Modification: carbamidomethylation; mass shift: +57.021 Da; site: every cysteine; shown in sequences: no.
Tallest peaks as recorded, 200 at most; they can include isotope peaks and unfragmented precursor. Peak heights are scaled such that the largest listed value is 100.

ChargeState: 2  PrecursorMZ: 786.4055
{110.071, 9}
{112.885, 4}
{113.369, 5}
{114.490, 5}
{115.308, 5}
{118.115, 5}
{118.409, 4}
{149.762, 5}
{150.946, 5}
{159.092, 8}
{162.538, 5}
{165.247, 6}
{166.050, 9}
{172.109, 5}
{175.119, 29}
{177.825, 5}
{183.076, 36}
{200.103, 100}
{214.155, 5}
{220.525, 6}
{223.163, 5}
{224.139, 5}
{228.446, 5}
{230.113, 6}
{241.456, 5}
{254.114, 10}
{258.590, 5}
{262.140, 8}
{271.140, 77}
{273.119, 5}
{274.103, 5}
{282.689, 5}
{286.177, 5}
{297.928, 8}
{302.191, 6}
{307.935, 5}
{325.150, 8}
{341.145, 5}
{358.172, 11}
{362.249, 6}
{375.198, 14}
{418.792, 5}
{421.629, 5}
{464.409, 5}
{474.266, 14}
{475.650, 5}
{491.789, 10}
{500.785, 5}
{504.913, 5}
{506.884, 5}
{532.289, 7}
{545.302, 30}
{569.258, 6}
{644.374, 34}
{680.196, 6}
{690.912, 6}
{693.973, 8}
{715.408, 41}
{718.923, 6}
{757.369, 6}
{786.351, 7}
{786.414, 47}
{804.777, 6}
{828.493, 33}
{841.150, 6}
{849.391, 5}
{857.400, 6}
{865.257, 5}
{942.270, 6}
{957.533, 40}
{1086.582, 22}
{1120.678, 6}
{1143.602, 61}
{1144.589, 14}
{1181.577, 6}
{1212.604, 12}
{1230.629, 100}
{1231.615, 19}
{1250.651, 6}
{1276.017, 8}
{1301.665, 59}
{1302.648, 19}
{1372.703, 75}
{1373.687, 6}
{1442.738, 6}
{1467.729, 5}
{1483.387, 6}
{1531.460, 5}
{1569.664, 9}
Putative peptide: AQAASGEELAVAVAER
Estimated confidence: 0.99
Mods: none
Intensity explained: 64%
Cleavages seen: 13 of 15
Protein: Retinaldehyde-binding protein 1 (RLBP1, P12271)
Organism: Homo sapiens
Observed mass: 1570.796 Da
Residues the ladder does not order: A1-Q2, A14-E15
Assignments:
mz,ion
172.109,a2
175.119,y1
183.076,b2-NH3
200.103,b2
230.113,int(AAS)
254.114,b3-NH3
271.140,b3
274.103,int(SGE)
325.150,b4-NH3
358.172,y3-NH3
375.198,y3
474.266,y4
545.302,y5
644.374,y6
715.408,y7
828.493,y8
857.400,b9
957.533,y9
1086.582,y10
1143.602,y11
1230.629,y12
1301.665,y13
1372.703,y14

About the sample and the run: The specimen is from Homo sapiens. Sample conditions: clinical group: histologically normal; time: adult; material: retina; extract: basic reversed-phase peptide fractionation; method: basic reversed-phase fractionation, LTQ Orbitrap Elite; fraction: 19. Fragmentation type: HCD.